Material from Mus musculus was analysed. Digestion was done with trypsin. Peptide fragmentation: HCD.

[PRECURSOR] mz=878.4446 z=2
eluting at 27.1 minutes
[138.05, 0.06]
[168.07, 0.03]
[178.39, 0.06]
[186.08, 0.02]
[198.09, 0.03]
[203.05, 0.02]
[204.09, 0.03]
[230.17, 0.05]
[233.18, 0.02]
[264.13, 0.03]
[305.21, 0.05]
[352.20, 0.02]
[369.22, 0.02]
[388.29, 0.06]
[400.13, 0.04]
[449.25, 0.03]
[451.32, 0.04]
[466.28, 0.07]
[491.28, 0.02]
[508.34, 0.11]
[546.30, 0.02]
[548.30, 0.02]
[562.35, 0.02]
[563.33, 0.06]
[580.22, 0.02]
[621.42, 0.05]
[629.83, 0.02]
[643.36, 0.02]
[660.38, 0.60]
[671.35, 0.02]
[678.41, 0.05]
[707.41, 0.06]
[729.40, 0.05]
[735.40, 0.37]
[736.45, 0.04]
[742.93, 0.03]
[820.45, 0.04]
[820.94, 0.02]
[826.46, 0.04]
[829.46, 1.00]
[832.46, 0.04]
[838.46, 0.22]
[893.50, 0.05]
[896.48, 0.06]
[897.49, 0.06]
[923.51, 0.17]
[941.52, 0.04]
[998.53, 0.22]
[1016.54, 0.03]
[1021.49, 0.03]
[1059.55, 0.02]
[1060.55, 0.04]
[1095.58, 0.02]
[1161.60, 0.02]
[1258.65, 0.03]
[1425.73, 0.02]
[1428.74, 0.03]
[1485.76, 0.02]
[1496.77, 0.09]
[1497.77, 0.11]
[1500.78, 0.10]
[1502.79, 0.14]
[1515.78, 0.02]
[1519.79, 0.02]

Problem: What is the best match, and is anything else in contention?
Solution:
- (ac)-MEK(tmtpro)PPS(ph)PPPPPR, 0.99

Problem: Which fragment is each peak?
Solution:
mz,ion
369.22,y3
466.28,y4
563.33,y5
660.38,y6
1021.49,y9
735.40,b3
832.46,b4
352.20,y3-NH3
449.25,y4-NH3
546.30,y5-NH3
643.36,y6-NH3
729.40,y7-H3PO4
826.46,y8-H3PO4
923.51,y9-H3PO4
678.41,y10-H3PO4 2+
742.93,y11-H3PO4 2+
998.53,b6-H3PO4
1095.58,b7-H3PO4
548.30,b7-H3PO4 2+
707.41,a3
829.46,p-H3PO4 2+
562.35,internal EK(tmtpro)
305.21,intact tag

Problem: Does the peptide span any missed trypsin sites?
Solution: None were missed.

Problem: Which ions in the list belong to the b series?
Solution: b3 and b4.

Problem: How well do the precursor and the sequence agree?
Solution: Compared with the calculated m/z (878.4448), the error amounts to -0.3 ppm.